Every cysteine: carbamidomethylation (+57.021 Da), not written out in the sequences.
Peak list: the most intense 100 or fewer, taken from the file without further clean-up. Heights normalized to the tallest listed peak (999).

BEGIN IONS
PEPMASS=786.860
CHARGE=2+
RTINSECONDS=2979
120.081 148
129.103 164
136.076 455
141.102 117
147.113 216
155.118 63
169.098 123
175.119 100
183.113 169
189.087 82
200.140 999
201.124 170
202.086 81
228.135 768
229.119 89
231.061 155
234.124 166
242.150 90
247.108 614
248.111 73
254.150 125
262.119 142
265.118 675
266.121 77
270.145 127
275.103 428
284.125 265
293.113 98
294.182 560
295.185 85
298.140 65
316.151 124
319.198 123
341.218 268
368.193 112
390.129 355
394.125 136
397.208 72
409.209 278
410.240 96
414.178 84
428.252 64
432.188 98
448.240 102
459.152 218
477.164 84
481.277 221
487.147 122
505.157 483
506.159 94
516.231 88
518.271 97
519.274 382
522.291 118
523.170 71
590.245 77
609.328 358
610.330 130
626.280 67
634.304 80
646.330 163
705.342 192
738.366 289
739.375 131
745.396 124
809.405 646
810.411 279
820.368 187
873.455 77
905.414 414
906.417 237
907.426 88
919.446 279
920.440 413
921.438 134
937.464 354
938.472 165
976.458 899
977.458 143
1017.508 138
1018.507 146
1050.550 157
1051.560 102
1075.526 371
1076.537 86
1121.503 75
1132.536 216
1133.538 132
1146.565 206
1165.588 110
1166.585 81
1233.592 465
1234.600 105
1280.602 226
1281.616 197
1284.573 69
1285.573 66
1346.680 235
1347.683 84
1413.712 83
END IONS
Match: EYDDLQAESLDFK (prob. 0.99)
Formula: C69H101N15O27; Theoretical neutral mass: 1571.6991 Da; Matched intensity: 42%; Neutral mass: 1571.705 Da
Labelled peaks: 120.081 -> F immonium, 129.103 -> y1-H2O+, 136.076 -> Y immonium, 147.113 -> y1+, 265.118 -> a2+, 266.121 -> a2+ 13C, 275.103 -> b2-H2O+, 293.113 -> b2+, 294.182 -> y2+, 295.185 -> y2+ 13C, 298.140 -> internal SLD-H2O, 316.151 -> internal SLD, 390.129 -> b3-H2O+, 394.125 -> internal YDD, 409.209 -> y3+, 505.157 -> b4-H2O+, 506.159 -> b4-H2O+ 13C, 522.291 -> y4+, 523.170 -> b4+, 609.328 -> y5+, 610.330 -> y5+ 13C, 738.366 -> y6+, 739.375 -> y6+ 13C, 809.405 -> y7+, 810.411 -> y7+ 13C, 919.446 -> y8-H2O+, 920.440 -> y8-NH3+, 921.438 -> y8-NH3+ 13C, 937.464 -> y8+, 938.472 -> y8+ 13C, 1050.550 -> y9+, 1051.560 -> y9+ 13C, 1165.588 -> y10+, 1166.585 -> y10+ 13C, 1280.602 -> y11+, 1281.616 -> y11+ 13C
Probably co-isolated: NILSAVGVDADAETAK (2+, m/z 787.41): 228.135 -> b2+, 319.198 -> y3+, 341.218 -> b3+, 428.252 -> b4+, 448.240 -> y4+, 519.274 -> y5+, 634.304 -> y6+, 705.342 -> y7+, 820.368 -> y8+, 976.458 -> y10+, 1075.526 -> y11+, 1146.565 -> y12+, 1233.592 -> y13+, 1346.680 -> y14+

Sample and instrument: Cleaved with trypsin. Frag. method: HCD.